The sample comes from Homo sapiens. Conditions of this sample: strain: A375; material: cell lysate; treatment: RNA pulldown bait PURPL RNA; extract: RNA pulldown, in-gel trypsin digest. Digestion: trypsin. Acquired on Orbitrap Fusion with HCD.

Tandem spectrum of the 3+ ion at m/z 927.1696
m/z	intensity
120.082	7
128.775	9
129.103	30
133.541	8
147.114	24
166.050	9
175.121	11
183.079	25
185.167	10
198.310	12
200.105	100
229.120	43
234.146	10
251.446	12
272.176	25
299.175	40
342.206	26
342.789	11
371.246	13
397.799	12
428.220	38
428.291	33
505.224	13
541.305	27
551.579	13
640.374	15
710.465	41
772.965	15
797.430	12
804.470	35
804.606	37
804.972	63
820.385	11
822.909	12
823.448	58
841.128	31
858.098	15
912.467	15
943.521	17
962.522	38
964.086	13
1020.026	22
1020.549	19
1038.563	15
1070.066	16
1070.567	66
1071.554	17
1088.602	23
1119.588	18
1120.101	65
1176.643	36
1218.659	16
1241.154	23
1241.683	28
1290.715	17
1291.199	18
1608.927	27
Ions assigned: y1 +K 147.114, y4 +PAL 428.291, y7 +GPK 710.465, y15 1608.927, y15++ 804.972, y18++ +GEE 962.522, y19++ +D 1020.026, y20++ +T 1070.567, y21++ +V 1120.101, y22++ +I 1176.643, y23++ +E 1241.154, b2 +AQ 200.105, b3 +V 299.175, b4 +E 428.220, b5 +I 541.305, b6 +V 640.374, y1-H2O 129.103, y15-CH4SO++ 772.965, y20-CH4SO++ 1038.563, b2-NH3 183.079, int. VE 229.120, int. VEI 342.206
Proposed peptides:
1. AQVEIVTDGEEPAEM(ox)IQ(deam)VLGPKPALK, 80%
Measured neutral mass: 2778.487 Da